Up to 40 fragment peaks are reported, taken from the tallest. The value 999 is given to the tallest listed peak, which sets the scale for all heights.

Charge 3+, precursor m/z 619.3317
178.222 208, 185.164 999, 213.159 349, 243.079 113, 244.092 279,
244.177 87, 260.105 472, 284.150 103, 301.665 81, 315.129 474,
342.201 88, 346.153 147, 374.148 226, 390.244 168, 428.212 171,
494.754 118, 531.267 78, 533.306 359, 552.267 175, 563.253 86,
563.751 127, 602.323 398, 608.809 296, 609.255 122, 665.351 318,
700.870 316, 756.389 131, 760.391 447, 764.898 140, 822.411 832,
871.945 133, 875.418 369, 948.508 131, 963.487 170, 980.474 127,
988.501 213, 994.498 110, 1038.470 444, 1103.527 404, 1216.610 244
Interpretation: LVDQALLDLDGTPDKSR (confidence 99%)
Modified residues: none
Elemental formula: C79H134N22O29
Monoisotopic mass: 1854.9687 Da
Matched intensity: 70%
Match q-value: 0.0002
Neutral mass: 1854.973 Da
Matched peaks: 185.164 is a2 | 822.411 is y15(2+) | 315.129 is DQA internal | 760.391 is y7 | 1103.527 is y10 | 602.323 is y5 | 875.418 is y8 | 213.159 is b2 | 665.351 is y12(2+) | 700.870 is y13(2+) | 608.809 is y11(2+) | 244.092 is DQ internal | 1216.610 is y11 | 988.501 is y9 | 552.267 is y10(2+) | 428.212 is DQAL internal | 390.244 is y3 | 764.898 is y14(2+) | 871.945 is y16(2+) | 756.389 is y14-NH3(2+) | 494.754 is y9(2+) | 342.201 is LLD internal | 301.665 is y5(2+)

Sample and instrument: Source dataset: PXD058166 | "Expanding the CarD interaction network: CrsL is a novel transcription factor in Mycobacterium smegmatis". organism=Mycolicibacterium smegmatis. Conditions of this sample: material: cells; genotype: wild type (untagged); time: stationary phase (24 h); medium: Middlebrook 7H9 with 0.2% glycerol and 0.05% Tween 80; extract: anti-FLAG immunoprecipitation eluate. Enzyme used for proteolysis: trypsin. The mass spectrometer used was Orbitrap Fusion Lumos, with HCD as the fragmentation method.